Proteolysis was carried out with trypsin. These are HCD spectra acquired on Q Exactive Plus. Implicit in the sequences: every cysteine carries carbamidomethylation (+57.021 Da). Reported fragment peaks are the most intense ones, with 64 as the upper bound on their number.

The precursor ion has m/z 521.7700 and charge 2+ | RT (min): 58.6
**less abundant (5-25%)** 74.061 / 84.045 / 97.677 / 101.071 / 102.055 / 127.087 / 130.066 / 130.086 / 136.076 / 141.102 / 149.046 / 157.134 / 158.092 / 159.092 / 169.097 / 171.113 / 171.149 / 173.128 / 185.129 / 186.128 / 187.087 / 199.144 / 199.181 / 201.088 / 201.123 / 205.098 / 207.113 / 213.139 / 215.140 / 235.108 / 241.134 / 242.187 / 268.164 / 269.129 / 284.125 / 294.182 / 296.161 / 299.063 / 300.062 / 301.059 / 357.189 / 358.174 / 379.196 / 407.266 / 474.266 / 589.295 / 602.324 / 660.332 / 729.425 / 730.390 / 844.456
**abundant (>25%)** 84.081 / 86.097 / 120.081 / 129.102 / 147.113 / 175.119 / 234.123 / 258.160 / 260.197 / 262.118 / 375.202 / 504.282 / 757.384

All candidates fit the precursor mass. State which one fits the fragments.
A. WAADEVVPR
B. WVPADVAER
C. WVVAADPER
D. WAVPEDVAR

Answer B: WVPADVAER. The b and y ion matches total 1 for A, 7 for B, 3 for C and 3 for D.

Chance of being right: 0.99
Assignments: 84.045 is immonium E-H2O; 102.055 is immonium E; 158.092 is y1-NH3; 159.092 is immonium W; 175.119 is y1; 258.160 is a2; 268.164 is int VPA; 284.125 is int PAD; 357.189 is y3-H2O; 358.174 is y3-NH3; 375.202 is y3; 379.196 is y7^2+; 474.266 is y4; 589.295 is y5; 660.332 is y6; 757.384 is y7